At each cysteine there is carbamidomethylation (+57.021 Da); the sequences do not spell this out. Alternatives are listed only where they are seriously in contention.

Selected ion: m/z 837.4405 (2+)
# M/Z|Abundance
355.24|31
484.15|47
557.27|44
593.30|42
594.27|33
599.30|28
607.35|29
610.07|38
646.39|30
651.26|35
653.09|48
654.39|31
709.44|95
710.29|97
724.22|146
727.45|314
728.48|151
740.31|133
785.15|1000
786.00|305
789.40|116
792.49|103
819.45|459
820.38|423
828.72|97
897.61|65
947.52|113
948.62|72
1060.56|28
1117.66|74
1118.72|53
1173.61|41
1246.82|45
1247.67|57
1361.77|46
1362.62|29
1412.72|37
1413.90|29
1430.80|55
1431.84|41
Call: ALKDEGYAVPEKEPK [confident, 99%]
Molecular formula: C75H120N18O25
Calculated monoisotopic mass: 1672.8672 Da
Matched intensity: 33%
Bonds covered: 8 of 14
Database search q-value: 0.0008
Organism: Saccharomyces cerevisiae
Neutral mass: 1672.866 Da
Residues the ladder does not order: A1-K3, A8-V9, P10-E11, K12-E13, P14-K15
Peak annotations: 727.45: y6 | 897.61: y8 | 1060.56: y9 | 1117.66: y10 | 1246.82: y11 | 1361.77: y12 | 557.27: b5 | 947.52: b9 | 1173.61: b11 | 1430.80: b13 | 355.24: y3-18 | 709.44: y6-18 | 710.29: y6-17 | 1412.72: b13-18 | 828.72: prec-18^2+ | 728.48: y6 iso1 | 948.62: b9 iso1 | 1118.72: y10 iso1 | 1362.62: y12 iso1 | 1431.84: b13 iso1

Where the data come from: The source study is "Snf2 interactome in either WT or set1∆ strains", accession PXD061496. Species: Saccharomyces cerevisiae. Sample details: material: Snf2-GFP affinity purification; extract: GFP nanobody pull-down, in-gel trypsin digest. The peptides come from proteins digested with trypsin. What were the spectra measured on? Orbitrap Fusion. Fragment tolerance: 0.5 m/z.